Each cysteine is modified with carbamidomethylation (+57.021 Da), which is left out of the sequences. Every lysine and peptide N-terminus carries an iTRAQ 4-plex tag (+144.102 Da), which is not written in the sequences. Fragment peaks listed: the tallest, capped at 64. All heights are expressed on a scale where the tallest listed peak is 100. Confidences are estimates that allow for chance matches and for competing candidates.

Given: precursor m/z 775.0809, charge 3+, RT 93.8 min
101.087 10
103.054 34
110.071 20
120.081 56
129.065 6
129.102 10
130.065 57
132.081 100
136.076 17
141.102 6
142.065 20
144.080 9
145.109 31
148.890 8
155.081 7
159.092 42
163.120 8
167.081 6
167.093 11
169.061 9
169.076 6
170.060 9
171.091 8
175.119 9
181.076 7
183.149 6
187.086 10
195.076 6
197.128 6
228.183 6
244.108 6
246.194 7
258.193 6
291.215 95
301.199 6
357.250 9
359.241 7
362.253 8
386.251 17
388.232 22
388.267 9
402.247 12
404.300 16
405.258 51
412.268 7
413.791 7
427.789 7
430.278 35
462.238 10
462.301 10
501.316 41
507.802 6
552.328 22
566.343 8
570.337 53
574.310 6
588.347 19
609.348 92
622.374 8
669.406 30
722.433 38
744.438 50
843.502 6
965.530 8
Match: LTAASVGVQGSGWGWLGFNK
Match probability: 99%
Modifications: only the fixed ones; Molecular formula: C102[13C]6H163N27[15N]2O28; Mass error: -6.7 ppm; Bond coverage: 13 of 19; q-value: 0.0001; Source protein: Superoxide dismutase [Mn], mitochondrial (SOD2, P04179); Location: 135-154; Observed mass: 2322.221 Da
Peak identities:
101.087 10 ?
103.054 34 ?
110.071 20 ?
120.081 56 imm F
129.065 6 ?
129.102 10 ?
130.065 57 ?
132.081 100 ?
136.076 17 ?
141.102 6 ?
142.065 20 ?
144.080 9 ?
145.109 31 whole tag
148.890 8 ?
155.081 7 ?
159.092 42 imm W
163.120 8 ?
167.081 6 ?
167.093 11 ?
169.061 9 ?
169.076 6 ?
170.060 9 ?
171.091 8 ?
175.119 9 ?
181.076 7 ?
183.149 6 ?
187.086 10 ?
195.076 6 ?
197.128 6 ?
228.183 6 ?
244.108 6 internal-GW
246.194 7 ?
258.193 6 b1
291.215 95 y1
301.199 6 ?
357.250 9 ?
359.241 7 b2
362.253 8 ?
386.251 17 ?
388.232 22 y2-17
388.267 9 ?
402.247 12 ?
404.300 16 ?
405.258 51 y2
412.268 7 b3-18
413.791 7 ?
427.789 7 ?
430.278 35 b3
462.238 10 ?
462.301 10 ?
501.316 41 b4
507.802 6 ?
552.328 22 y3
566.343 8 ?
570.337 53 b5-18
574.310 6 ?
588.347 19 b5
609.348 92 y4
622.374 8 ?
669.406 30 b6-18
722.433 38 y5
744.438 50 b7
843.502 6 b8
965.530 8 y7

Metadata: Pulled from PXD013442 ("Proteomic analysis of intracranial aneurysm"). The specimen is from Homo sapiens. Sample conditions: material: brain vessel tissue; groups in itraq mix: control and three intracranial aneurysm subgroups (pooled). The peptides come from proteins digested with trypsin. Fragmentation by HCD; spectra measured on LTQ Orbitrap.